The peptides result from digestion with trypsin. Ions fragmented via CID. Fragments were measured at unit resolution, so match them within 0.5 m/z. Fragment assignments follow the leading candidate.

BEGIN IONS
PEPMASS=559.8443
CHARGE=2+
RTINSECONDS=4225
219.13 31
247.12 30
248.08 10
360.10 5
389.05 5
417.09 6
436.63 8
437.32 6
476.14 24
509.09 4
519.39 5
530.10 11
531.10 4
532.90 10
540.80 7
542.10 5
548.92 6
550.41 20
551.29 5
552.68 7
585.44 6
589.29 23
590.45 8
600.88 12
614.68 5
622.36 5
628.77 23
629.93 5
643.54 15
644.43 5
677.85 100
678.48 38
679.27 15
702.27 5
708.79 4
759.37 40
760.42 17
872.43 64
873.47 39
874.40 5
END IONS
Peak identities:
- y4, 476.14
- y5, 589.29
- y7, 759.37
- y8, 872.43
- b2, 247.12
- b3, 360.10
- b4, 417.09
- b5, 530.10
- b6, 643.54
- a2, 219.13
- b5+i, 531.10
- y5+i, 590.45
- b6+i, 644.43
- y7+i, 760.42
- y8+i, 873.47
Best match: FVIGILSLEK - 99%
Mods: none | Calculated mass: 1117.6747 Da | Precursor mass error: -0.6 ppm | Intensity explained: 50% | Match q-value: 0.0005 | Measured neutral mass: 1117.674 Da | Order not fixed by the main ion series: F1-V2, S7-K10